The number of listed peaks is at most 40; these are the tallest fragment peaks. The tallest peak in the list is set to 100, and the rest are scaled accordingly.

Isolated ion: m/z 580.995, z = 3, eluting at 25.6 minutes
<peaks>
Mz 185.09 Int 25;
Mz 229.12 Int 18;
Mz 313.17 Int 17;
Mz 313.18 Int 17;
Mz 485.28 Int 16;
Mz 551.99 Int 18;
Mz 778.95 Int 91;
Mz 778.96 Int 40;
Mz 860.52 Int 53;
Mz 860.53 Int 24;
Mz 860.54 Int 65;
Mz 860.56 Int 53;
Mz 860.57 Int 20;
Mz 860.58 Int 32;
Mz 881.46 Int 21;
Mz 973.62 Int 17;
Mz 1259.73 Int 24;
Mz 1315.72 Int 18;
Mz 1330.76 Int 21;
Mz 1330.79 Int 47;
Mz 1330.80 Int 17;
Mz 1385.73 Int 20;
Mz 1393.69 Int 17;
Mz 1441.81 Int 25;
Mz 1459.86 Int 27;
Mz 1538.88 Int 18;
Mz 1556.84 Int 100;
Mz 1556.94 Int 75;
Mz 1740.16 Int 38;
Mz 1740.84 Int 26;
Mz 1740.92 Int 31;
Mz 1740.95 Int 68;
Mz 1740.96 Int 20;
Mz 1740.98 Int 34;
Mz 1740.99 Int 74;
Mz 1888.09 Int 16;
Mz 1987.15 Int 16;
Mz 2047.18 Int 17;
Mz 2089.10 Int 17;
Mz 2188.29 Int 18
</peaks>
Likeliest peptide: SPPEAGTQLPKIIFSR
Confidence: probable
Mods: none
Intensity explained: 36%
Bond coverage: 7 of 15
Protein: Protein GPR107 (GPR107, Q5VW38)
Protein's organism: Homo sapiens
Residues the ladder does not order: G6-Q8, P10-R16
Explained peaks:
* 860.53 = y7+
* 973.62 = y8+
* 1259.73 = y11+
* 1330.79 = y12+
* 1459.86 = y13+
* 1556.84 = y14+
* 778.95 = y14++
* 551.99 = y15+++
* 185.09 = b2+
* 881.46 = b9+
* 1441.81 = y13-H2O+
* 1538.88 = y14-H2O+
* 1315.72 = b13-NH3+
* 1740.96 = parent+

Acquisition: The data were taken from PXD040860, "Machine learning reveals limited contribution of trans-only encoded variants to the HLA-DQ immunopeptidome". The sample derives from Homo sapiens. Experimental condition: run type: fraction series; strain: IHW09063; material: HLA-homozygous B lymphoblastoid cells; medium: RPMI with 15% fetal bovine serum and sodium pyruvate; extract: HLA-DQ-bound peptides (SPVL3 antibody affinity eluate); fraction: RP-HPLC fraction 22. The peptides were analyzed without enzymatic digestion. Spectra from TripleTOF 5600.